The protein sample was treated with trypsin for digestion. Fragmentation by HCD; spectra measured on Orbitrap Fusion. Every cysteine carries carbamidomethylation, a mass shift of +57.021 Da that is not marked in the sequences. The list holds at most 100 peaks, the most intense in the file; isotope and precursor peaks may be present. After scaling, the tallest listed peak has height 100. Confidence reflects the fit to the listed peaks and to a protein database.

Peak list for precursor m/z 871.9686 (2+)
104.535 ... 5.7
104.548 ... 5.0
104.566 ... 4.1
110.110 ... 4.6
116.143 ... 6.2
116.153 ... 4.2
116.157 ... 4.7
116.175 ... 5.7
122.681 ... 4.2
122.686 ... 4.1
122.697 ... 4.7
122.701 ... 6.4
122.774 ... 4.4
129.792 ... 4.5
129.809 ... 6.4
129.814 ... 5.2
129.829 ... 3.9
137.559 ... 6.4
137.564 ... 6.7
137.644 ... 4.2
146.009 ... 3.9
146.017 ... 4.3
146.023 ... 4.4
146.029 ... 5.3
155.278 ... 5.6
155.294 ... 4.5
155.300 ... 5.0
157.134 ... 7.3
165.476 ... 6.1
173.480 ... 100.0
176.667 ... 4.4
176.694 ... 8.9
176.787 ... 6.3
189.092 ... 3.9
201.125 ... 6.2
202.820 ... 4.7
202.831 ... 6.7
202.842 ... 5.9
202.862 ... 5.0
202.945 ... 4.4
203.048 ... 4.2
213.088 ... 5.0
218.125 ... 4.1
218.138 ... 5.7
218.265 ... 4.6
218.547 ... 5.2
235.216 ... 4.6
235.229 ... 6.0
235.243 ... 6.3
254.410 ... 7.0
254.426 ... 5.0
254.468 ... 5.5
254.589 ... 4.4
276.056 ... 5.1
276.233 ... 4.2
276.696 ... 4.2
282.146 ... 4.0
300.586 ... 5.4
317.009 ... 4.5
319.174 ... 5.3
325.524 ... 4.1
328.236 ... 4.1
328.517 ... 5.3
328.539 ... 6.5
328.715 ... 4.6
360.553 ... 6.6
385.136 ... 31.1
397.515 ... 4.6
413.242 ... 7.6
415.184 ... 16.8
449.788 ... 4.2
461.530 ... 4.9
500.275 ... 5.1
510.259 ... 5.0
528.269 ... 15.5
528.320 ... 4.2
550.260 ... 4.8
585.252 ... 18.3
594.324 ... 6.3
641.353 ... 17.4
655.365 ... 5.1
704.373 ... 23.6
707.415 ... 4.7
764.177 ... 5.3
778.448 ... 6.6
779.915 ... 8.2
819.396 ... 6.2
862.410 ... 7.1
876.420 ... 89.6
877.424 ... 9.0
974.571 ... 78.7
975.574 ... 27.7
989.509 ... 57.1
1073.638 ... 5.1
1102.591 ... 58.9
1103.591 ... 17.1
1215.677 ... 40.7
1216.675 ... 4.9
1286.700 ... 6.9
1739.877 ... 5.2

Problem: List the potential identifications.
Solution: EVADIILLGDANTVGSR
ID confidence: 0.99

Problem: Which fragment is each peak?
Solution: 876.420 (y9), 1102.591 (y11), 989.509 (y10), 1215.677 (y12), 704.373 (y7), 641.353 (b6), 1103.591 (y11 M+1), 415.184 (b4), 528.269 (b5), 877.424 (y9 M+1), 413.242 (int. ADII), 201.125 (a2), 819.396 (y8), 319.174 (y3), 500.275 (a5), 510.259 (b5-H2O), 1216.675 (y12 M+1), 282.146 (b3-H2O)

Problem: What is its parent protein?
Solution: Phosphate acetyltransferase (pta, Q726S7), residues 414 to 430.

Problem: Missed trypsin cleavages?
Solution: No missed sites.

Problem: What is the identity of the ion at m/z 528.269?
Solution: Peak at m/z 528.269, assigned b5: the first 5 residues (EVADI), charge 1+.

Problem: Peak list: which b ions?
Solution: b4, b5 and b6.